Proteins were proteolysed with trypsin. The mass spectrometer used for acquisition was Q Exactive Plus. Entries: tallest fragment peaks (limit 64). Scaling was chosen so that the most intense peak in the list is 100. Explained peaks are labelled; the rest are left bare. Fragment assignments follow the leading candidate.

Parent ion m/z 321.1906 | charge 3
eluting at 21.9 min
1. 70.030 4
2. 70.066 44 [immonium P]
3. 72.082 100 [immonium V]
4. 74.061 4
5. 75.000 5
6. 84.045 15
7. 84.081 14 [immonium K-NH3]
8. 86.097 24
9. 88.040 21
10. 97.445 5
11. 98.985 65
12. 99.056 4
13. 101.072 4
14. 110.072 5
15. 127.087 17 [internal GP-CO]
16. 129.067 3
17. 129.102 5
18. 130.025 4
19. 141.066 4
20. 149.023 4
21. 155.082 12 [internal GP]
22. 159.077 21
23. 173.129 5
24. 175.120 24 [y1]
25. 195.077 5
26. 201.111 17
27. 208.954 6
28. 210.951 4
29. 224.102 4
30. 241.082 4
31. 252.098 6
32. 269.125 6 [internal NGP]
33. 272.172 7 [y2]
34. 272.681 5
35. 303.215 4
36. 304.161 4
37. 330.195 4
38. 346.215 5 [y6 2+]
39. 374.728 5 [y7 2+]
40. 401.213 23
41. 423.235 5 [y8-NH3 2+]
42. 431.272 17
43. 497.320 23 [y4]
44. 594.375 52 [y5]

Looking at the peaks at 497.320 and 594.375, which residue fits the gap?
The gap comes to 97.055. The residue that fits is proline (P), residue mass 97.053.

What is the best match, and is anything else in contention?
VNGPPPKPR
Confidence: 0.99

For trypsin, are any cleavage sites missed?
Missed sites: 0.

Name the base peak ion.
The ion immonium V accounts for m/z 72.082: the immonium ion of valine.

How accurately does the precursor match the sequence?
Calculated m/z 321.1908 implies an error of -0.5 ppm.